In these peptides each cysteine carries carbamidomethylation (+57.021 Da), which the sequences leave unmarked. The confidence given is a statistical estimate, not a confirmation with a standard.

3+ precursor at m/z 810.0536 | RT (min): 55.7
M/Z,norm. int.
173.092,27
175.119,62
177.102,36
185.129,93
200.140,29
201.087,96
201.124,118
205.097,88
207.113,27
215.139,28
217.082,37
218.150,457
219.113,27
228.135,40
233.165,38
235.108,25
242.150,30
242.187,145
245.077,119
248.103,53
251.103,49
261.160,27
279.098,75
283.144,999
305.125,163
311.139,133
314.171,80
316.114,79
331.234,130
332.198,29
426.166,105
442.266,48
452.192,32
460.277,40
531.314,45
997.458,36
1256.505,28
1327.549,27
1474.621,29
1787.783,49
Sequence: FYDEADYIRDYDAFLAEIKA (90%)
Mods: none
Chemical formula: C113H158N24O36
Precursor mass error: +4.9 ppm
Explained intensity: 80%
Backbone bonds with an ion: 6 of 19
Residues whose order the peaks leave open: F1-Y2, E4-L15, K19-A20
Interpreted peaks: y(2) at 218.150, y(3) at 331.234, y(4) at 460.277, y(5) at 531.314, b(2) at 311.139, b(3) at 426.166, y(2)-H2O at 200.140, y(2)-NH3 at 201.124, y(4)-H2O at 442.266, a(2) at 283.144, EA-CO internal at 173.092, LA internal at 185.129, EA internal at 201.087, DE-CO internal at 217.082, AF internal at 219.113, FL-CO internal at 233.165, IK internal at 242.187, DE internal at 245.077, YD-CO internal at 251.103, FL internal at 261.160, YD internal at 279.098, LAE internal at 314.171, DEA internal at 316.114, AFL internal at 332.198

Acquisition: The sample was obtained from Vibrio anguillarum. The digest was prepared with trypsin. MS2 spectra: HCD, acquired on Q Exactive.